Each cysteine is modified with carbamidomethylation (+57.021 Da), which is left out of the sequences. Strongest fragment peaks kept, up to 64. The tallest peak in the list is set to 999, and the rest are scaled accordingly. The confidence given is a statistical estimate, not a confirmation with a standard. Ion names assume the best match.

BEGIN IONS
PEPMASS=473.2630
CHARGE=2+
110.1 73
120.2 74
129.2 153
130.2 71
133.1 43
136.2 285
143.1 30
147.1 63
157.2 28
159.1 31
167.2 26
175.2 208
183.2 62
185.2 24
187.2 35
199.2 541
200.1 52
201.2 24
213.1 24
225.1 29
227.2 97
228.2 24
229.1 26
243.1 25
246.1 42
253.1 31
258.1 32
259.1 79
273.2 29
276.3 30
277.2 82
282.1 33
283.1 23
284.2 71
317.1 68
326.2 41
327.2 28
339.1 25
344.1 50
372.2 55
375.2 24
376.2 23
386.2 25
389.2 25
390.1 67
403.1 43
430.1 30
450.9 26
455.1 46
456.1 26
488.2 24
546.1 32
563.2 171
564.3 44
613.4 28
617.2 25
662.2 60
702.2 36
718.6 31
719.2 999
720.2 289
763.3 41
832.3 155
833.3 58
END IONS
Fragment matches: y1 +R 175.2 | y3 +ID 403.1 | y4 +C 563.2 | y5 +V 662.2 | y6 +G 719.2 | y7 +I 832.3 | b2 +II 227.2 | b3 +G 284.2 | y4-17 546.1 | y6-17 702.2 | a2 199.2 | y4 iso1 564.3 | y6 iso1 720.2 | y7 iso1 833.3
Top candidate: IIGVCIDR
Confidence in the match: 99%
Modifications: only the fixed ones; Molecular formula: C40H72N12O12S; Share of listed intensity explained: 55%; Observed mass: 944.511 Da

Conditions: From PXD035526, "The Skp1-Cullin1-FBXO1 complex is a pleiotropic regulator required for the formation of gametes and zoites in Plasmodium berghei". The biological material was derived from Plasmodium berghei anka. Sample details: strain: ANKA; extract: anti-HA co-immunoprecipitation. Low-resolution MS/MS; allow 0.5 m/z on fragment masses.